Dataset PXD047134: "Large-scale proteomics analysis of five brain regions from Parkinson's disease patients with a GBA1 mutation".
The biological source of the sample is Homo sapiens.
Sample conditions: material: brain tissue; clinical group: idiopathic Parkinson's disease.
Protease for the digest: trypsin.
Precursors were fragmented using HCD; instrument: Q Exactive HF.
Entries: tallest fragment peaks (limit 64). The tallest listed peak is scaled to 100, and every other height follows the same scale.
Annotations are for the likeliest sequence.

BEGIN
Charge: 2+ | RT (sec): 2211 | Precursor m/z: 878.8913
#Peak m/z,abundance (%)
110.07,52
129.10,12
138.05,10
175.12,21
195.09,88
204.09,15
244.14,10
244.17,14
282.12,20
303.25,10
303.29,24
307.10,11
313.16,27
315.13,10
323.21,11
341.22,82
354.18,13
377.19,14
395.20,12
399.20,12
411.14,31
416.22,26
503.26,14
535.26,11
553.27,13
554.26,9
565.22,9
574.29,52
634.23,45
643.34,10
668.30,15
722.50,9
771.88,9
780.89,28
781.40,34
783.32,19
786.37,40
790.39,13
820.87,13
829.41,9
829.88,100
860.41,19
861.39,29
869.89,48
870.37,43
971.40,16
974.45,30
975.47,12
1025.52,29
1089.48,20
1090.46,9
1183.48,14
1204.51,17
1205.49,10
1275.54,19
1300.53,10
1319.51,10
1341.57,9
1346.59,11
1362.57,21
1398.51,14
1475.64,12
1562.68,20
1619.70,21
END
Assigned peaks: b2+ at 195.09, immonium H at 110.07, y6+ at 574.29, parent-H2O++ at 869.89, y8+ at 786.37, y10+ at 974.45, y4+ at 416.22, y14+ at 1362.57, y1+ at 175.12, y17+ at 1619.70, y11+ at 1089.48, y16+ at 1562.68, b3+ at 282.12, b8+ at 783.32, y13+ at 1275.54, y12+ at 1204.51, b10+ at 971.40, b7+ at 668.30, b4-H2O+ at 377.19, y5+ at 503.26, b12+ at 1183.48, b6+ at 553.27, b4+ at 395.20, y15+ at 1475.64, y4-NH3+ at 399.20, b6-H2O+ at 535.26, y2-H2O+ at 244.14, b14+ at 1341.57
Rank 1: HGSLSADDSTPDASPGSR (prob. 0.99)
Mass error: +1.2 ppm | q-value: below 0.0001 | Source protein: C2 calcium-dependent domain-containing protein 4C (C2CD4C, Q8TF44) | Measured neutral mass: 1755.768 Da | Order not fixed by the main ion series: S9-T10, P11-D12, P15-S17